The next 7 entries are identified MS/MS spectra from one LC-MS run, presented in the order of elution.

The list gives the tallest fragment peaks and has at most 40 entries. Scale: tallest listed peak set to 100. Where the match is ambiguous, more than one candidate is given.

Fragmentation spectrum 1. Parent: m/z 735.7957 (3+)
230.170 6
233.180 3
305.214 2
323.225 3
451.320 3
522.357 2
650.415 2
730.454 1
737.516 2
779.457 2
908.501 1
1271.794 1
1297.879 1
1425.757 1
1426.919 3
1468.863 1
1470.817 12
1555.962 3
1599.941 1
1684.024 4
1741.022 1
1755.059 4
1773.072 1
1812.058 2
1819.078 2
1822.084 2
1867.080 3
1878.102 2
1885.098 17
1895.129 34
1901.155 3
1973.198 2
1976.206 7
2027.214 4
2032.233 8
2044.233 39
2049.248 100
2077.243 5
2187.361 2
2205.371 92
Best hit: (tmtpro)-K(tmtpro)K(tmtpro)QEEQAK(tmtpro)
Conf.: 90%
Modifications: a TMTpro tag on the N-terminus, a TMTpro tag on K1, a TMTpro tag on K2 and a TMTpro tag on K8 | Error: +0.8 ppm
Annotated peaks:
305.21 cleaved tag
451.32 y_1
522.36 y_2
650.42 y_3
737.52 b_1
779.46 y_4
908.50 y_5
1297.88 b_3
1426.92 b_4
1468.86 y_7
1555.96 b_5
1684.02 b_6
1755.06 b_7
2205.37 prec

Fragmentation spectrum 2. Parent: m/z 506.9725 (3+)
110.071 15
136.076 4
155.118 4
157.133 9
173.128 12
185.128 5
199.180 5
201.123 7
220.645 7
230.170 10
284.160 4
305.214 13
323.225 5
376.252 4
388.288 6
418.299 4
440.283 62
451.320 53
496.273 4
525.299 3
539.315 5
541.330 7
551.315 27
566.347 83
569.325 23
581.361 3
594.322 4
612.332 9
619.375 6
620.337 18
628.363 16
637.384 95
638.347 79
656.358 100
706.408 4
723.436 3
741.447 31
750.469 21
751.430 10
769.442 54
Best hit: (tmtpro)-YTSLLADK(tmtpro)
Conf.: 99%
Modifications: a TMTpro tag on the N-terminus and a TMTpro tag on K8 | Error: +0.4 ppm
Annotated peaks:
136.08 Y immonium
157.13 internal-LA-CO
173.13 internal-SL-CO
185.13 internal-LA
201.12 internal-SL
305.21 cleaved tag
440.28 a_1
451.32 y_1
541.33 a_2
551.32 b_2-H2O
566.35 y_2
569.33 b_2
619.38 y_3-H2O
628.36 a_3
637.38 y_3
638.35 b_3-H2O
656.36 b_3
741.45 a_4
750.47 y_4
751.43 b_4-H2O
769.44 b_4

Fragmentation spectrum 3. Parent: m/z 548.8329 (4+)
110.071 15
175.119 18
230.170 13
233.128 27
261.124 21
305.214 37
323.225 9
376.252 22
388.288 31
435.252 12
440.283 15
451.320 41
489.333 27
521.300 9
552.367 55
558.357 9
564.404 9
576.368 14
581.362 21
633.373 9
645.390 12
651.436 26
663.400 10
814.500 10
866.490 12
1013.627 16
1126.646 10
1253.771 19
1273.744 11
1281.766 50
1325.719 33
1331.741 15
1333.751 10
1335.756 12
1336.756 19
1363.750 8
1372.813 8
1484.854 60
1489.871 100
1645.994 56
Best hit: (tmtpro)-ALSSEGK(tmtpro)PYVTK(tmtpro)
Conf.: 99%
Modifications: a TMTpro tag on the N-terminus, a TMTpro tag on K7 and a TMTpro tag on K12 | Error: -0.4 ppm
Annotated peaks:
305.21 cleaved tag
376.25 b_1
451.32 y_1
489.33 b_2
552.37 y_2
558.36 b_3-H2O
576.37 b_3
645.39 b_4-H2O
651.44 y_3
663.40 b_4
814.50 y_4
1253.77 a_7
1281.77 b_7

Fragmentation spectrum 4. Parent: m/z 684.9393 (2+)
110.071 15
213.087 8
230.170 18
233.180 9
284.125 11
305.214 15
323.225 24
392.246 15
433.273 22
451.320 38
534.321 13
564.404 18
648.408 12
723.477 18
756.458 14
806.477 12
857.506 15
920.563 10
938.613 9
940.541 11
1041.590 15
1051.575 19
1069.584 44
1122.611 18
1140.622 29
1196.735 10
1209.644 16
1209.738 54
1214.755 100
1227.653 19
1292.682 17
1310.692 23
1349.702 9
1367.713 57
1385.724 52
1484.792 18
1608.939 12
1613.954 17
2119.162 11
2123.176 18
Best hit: (tmtpro)-QTLSALK(tmtpro)
Conf.: 90%
Modifications: a TMTpro tag on the N-terminus and a TMTpro tag on K7 | Error: +0.5 ppm
Annotated peaks:
305.21 cleaved tag
433.27 b_1
451.32 y_1
534.32 b_2
564.40 y_2

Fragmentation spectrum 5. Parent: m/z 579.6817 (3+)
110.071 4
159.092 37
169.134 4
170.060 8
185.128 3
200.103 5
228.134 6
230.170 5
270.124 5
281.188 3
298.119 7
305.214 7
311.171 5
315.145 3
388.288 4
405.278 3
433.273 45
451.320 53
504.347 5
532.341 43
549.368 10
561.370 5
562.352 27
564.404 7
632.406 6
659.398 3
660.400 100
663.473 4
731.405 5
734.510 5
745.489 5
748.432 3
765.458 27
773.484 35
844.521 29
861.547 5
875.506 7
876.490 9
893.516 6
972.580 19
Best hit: (tmtpro)-QVQLAQWQK(tmtpro)
Conf.: 99%
Modifications: a TMTpro tag on the N-terminus and a TMTpro tag on K9 | Error: +0.1 ppm
Annotated peaks:
159.09 W immonium
185.13 internal-LA
200.10 internal-AQ
228.13 internal-VQ
305.21 cleaved tag
315.15 internal-QW
405.28 a_1
433.27 b_1
451.32 y_1
504.35 a_2
532.34 b_2
561.37 y_2-H2O
562.35 y_2-NH3
632.41 a_3
660.40 b_3
745.49 a_4
748.43 y_3-NH3
765.46 y_3
773.48 b_4
844.52 b_5
875.51 y_4-H2O
876.49 y_4-NH3
893.52 y_4
972.58 b_6

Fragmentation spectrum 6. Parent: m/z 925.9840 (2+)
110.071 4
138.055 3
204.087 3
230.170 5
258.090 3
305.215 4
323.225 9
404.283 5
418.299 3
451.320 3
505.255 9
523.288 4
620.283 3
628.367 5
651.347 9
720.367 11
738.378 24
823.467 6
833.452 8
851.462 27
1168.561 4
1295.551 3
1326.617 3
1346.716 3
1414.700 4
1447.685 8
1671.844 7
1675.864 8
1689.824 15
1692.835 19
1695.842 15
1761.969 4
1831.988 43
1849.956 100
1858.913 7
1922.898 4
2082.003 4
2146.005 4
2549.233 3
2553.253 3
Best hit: (tmtpro)-VSEQQLLEDC(cam)GIR
Conf.: 90%
Modifications: a TMTpro tag on the N-terminus and carbamidomethylation on C10 | Error: +0.3 ppm
Annotated peaks:
305.22 cleaved tag
404.28 b_1
505.26 y_4
620.28 y_5
1346.72 b_9
1447.69 y_12

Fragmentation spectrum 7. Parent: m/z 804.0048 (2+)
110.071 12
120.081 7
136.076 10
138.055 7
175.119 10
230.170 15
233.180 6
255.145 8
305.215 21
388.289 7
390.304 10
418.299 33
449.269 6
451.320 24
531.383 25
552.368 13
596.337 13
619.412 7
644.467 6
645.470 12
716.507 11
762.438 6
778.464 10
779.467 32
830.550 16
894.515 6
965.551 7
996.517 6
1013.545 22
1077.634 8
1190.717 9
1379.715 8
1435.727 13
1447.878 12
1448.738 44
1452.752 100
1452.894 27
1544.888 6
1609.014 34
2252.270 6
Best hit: (tmtpro)-IIIANPETK(tmtpro)
Conf.: 99%
Modifications: a TMTpro tag on the N-terminus and a TMTpro tag on K9 | Error: -0.0 ppm
Annotated peaks:
305.22 cleaved tag
390.30 a_1
418.30 b_1
451.32 y_1
531.38 b_2
552.37 y_2
644.47 b_3
778.46 y_4

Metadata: The sample under study is from Rattus norvegicus. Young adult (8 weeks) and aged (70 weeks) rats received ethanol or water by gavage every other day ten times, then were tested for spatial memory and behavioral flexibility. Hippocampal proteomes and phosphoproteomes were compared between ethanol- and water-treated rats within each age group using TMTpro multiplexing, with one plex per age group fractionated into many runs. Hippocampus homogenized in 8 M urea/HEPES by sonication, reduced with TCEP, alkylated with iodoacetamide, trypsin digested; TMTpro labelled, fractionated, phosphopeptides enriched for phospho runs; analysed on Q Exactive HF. Sample details: material: hippocampus; time: young adult (8 weeks old at start); tmt mix: ethanol gavage and water gavage rats; fraction: 13. The sample was digested using trypsin. Instrument: Q Exactive HF.